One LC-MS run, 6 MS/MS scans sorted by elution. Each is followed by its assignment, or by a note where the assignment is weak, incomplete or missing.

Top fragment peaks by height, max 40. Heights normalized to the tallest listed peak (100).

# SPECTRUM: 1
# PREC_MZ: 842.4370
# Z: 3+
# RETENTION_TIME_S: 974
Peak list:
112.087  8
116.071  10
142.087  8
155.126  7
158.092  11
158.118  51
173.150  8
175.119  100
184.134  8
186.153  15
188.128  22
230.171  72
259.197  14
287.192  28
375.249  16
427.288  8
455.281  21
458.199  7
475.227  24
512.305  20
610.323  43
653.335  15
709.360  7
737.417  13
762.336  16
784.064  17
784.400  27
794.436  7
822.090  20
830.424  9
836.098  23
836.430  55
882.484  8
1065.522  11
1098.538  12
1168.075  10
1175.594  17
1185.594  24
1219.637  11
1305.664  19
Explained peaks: 175.119 [y1] | 475.227 [y4] | 762.336 [y7] | 1305.664 [y10] | 653.335 [y10²⁺] | 287.192 [b1] | 455.281 [b3] | 512.305 [b4] | 737.417 [b6] | 794.436 [b7] | 1219.637 [b11] | 610.323 [b11²⁺] | 1175.594 [b20²⁺] | 158.092 [y1-NH3] | 458.199 [y4-NH3] | 259.197 [a1] | 427.288 [a3] | 836.098 [prec-H2O³⁺] | 836.430 [prec-NH3³⁺] | 112.087 [immonium R-NH3] | 230.171 [whole tag]
Candidates:
1) (tmt)-GPAGPQGPRGDK(tmt)GETGEQGDR at M+1 [probable, 90%]
Mods: a TMT 6/10/11-plex tag on the N-terminus and a TMT 6/10/11-plex tag on K12
Cleavages seen: 9 of 20
Protein: Collagen alpha-1(I) chain (Col1a1, P11087)
Stretches of unproven order: P2-A3, P5-Q6, P8-D11, K12-E14, T15-E17, Q18-D20

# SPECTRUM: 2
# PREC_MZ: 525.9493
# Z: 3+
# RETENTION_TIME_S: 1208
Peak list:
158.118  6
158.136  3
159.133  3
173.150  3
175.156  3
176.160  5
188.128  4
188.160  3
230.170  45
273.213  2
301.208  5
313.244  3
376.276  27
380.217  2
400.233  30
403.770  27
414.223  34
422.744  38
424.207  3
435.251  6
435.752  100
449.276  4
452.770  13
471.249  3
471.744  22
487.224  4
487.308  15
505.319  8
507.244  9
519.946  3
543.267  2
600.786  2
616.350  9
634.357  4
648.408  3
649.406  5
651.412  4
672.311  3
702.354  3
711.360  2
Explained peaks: 376.276 [y1] | 505.319 [y2] | 672.311 [y3] | 301.208 [b1] | 452.770 [b4²⁺] | 600.786 [b6²⁺] | 487.308 [y2-H2O] | 273.213 [a1] | 519.946 [prec-H2O³⁺] | 230.170 [whole tag]
Candidates:
1) (tmt)-AMK(tmt)DEEK(tmt) + a calcium ion in place of two protons (+37.947 Da) (site open) [probable, 90%]

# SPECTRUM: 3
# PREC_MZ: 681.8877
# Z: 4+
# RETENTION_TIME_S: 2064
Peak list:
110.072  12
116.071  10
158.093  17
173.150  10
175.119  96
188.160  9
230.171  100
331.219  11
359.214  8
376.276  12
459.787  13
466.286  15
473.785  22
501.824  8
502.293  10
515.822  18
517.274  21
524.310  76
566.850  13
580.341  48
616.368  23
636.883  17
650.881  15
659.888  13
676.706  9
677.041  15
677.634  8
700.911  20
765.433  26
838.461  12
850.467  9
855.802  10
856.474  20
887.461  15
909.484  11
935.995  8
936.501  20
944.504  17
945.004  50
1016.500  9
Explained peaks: 175.119 [y1] | 359.214 [b1] | 473.785 [b4²⁺] | 524.310 [b5²⁺] | 616.368 [b7²⁺] | 659.888 [b8²⁺] | 838.461 [b11²⁺] | 158.093 [y1-NH3] | 944.504 [y15-H2O²⁺] | 945.004 [y15-NH3²⁺] | 650.881 [b8-H2O²⁺] | 331.219 [a1] | 230.171 [whole tag]
Candidates:
1) (tmt)-EK(tmt)TETLASLEDTK(tmt)QTNAR at M+2 [probable, 90%]
Mods: a TMT 6/10/11-plex tag on the N-terminus, a TMT 6/10/11-plex tag on K2 and a TMT 6/10/11-plex tag on K13
Cleavages seen: 7 of 17
Protein: CAP-Gly domain-containing linker protein 1 (Clip1, Q922J3)
Stretches of unproven order: K2-E4, L6-A7, L9-D11, T12-A17

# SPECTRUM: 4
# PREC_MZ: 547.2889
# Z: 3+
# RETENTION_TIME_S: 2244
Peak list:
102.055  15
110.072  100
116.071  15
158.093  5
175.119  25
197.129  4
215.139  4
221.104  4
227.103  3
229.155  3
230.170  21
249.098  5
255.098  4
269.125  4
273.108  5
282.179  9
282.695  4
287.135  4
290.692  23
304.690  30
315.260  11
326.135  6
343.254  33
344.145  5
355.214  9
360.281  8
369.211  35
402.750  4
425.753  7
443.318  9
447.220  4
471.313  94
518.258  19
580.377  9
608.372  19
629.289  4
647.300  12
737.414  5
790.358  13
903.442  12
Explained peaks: 175.119 [y1] | 447.220 [y3] | 518.258 [y4] | 647.300 [y5] | 790.358 [y6] | 903.442 [y7] | 343.254 [b1] | 471.313 [b2] | 608.372 [b3] | 304.690 [b3²⁺] | 737.414 [b4] | 369.211 [b4²⁺] | 425.753 [b5²⁺] | 158.093 [y1-NH3] | 287.135 [y2-NH3] | 629.289 [y5-H2O] | 315.260 [a1] | 443.318 [a2] | 580.377 [a3] | 255.098 [int E(me)E-H2O] | 273.108 [int E(me)E] | 326.135 [int E(me)EA-H2O] | 344.145 [int E(me)EA] | 102.055 [immonium E] | 110.072 [immonium H] | 230.170 [whole tag]
Candidates:
1) (tmt)-IQHELE(me)EAE(me)ER [possible, 40%]
2) (tmt)-LQHELE(me)EAE(me)ER [possible, 40%]

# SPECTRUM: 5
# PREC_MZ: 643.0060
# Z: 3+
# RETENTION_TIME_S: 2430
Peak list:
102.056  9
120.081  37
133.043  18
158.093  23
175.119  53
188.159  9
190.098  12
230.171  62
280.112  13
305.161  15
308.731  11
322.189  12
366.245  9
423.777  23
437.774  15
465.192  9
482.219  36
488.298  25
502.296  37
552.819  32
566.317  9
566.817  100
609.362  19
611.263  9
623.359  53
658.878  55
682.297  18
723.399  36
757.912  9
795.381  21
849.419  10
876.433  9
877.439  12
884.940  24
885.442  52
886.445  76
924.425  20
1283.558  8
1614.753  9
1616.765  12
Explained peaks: 175.119 [y1] | 322.189 [y2] | 482.219 [y3] | 611.263 [y4] | 682.297 [y5] | 795.381 [y6] | 924.425 [y7] | 1283.558 [y10] | 366.245 [b3²⁺] | 437.774 [b4²⁺] | 502.296 [b5²⁺] | 566.817 [b6²⁺] | 623.359 [b7²⁺] | 658.878 [b8²⁺] | 723.399 [b9²⁺] | 158.093 [y1-NH3] | 305.161 [y2-NH3] | 465.192 [y3-NH3] | 102.056 [immonium E] | 120.081 [immonium F] | 133.043 [immonium C(cam)] | 230.171 [whole tag]
Candidates:
1) (tmt)-GK(tmt)SE(me)EELAEC(cam)FR [probable, 85%]
Mods: a TMT 6/10/11-plex tag on the N-terminus, a TMT 6/10/11-plex tag on K2, methylation on E4 and carbamidomethylation on C10
Mass error: +2.0 ppm
Cleavages seen: 10 of 11
Protein: Troponin C, skeletal muscle (Tnnc2, P20801)
Stretches of unproven order: G1-K2

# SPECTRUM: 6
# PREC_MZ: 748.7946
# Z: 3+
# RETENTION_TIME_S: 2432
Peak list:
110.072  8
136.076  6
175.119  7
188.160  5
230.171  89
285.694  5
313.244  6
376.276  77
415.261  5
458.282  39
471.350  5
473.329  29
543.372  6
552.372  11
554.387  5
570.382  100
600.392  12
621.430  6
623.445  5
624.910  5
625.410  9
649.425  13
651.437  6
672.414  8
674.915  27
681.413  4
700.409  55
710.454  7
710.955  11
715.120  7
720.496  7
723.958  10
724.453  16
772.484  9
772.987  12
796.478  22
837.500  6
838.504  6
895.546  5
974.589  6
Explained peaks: 376.276 [y1] | 473.329 [y2] | 570.382 [y3] | 285.694 [y3²⁺] | 796.478 [y5] | 895.546 [y6] | 723.958 [y9²⁺] | 772.484 [y10²⁺] | 458.282 [b1] | 700.409 [b3] | 674.915 [b7²⁺] | 724.453 [b8²⁺] | 837.500 [b10²⁺] | 552.372 [y3-H2O] | 681.413 [y4-H2O] | 543.372 [a2] | 672.414 [a3] | 554.387 [int PK(tmt)V] | 649.425 [int PPPK(tmt)] | 651.437 [int PPK(tmt)V] | 230.171 [whole tag] | 772.987 [y10²⁺+i]
Candidates:
1) (tmt)-K(succ)IEPPPK(tmt)VPEPPK(tmt) at M+1 [probable, 90%]
Mods: a TMT 6/10/11-plex tag on the N-terminus, succinylation on K1, a TMT 6/10/11-plex tag on K7 and a TMT 6/10/11-plex tag on K13
Cleavages seen: 8 of 12
Protein: Titin (Ttn, A2ASS6)
Stretches of unproven order: I2-E3, P5-K7, P9-E10

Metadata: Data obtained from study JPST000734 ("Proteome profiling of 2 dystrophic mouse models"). The biological material was derived from Mus musculus. Conditions of this sample: strain: C57BL/6 background; material: tibialis anterior muscle; health: mixed: healthy and Duchenne muscular dystrophy models; time: 16 weeks of age; multiplexed genotypes: wild type, mdx, mdx52 (3 mice each); fraction: IEF fraction 71. Cleaved with trypsin. Spectra were acquired by HCD fragmentation; the instrument was Q Exactive.